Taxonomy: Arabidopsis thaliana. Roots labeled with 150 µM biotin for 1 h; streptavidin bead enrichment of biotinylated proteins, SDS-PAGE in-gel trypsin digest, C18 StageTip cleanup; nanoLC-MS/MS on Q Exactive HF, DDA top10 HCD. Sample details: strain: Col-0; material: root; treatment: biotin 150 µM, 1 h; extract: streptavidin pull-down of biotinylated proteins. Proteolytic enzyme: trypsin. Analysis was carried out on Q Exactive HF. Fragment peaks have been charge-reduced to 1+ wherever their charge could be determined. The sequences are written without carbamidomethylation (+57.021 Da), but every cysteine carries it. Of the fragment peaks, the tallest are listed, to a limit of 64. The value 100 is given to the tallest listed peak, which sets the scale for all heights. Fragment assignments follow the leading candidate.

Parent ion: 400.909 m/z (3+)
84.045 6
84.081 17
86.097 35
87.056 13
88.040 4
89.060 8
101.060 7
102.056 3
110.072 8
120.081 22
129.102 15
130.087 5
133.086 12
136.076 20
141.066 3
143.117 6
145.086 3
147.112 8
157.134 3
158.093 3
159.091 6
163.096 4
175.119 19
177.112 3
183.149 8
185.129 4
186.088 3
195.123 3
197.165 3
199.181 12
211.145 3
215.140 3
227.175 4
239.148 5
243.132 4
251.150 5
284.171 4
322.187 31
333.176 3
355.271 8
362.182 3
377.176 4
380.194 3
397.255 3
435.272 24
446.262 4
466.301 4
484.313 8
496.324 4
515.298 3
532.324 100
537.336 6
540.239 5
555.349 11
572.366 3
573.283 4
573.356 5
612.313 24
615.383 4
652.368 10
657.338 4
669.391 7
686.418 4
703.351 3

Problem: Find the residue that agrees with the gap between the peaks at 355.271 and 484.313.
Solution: gap=129.042; residue=glutamate (E); residue mass=129.043

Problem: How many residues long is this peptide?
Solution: Peptide length = 10 residues.

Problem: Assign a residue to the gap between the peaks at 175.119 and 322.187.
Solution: Between the peaks lies a gap of 147.068, matching phenylalanine (F), for which the residue mass is 147.068.

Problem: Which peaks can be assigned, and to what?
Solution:
532.32: y4
86.10: imm L/I
322.19: y2
435.27: y3
120.08: imm F
175.12: y1
84.08: imm K-17
87.06: imm N
199.18: int LI-28
555.35: b5
652.37: b6-17
355.27: b3
484.31: b4
183.15: int PL-28
669.39: b6
84.05: imm E-18
537.34: b5-18
243.13: int IE
227.18: int LI
466.30: b4-18
211.15: int PL
102.06: imm E
515.30: y4-17
158.09: y1-17
186.09: int AN
215.14: int IE-28

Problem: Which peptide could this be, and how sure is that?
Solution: KLIEANPLFR
Chance of being right: 0.99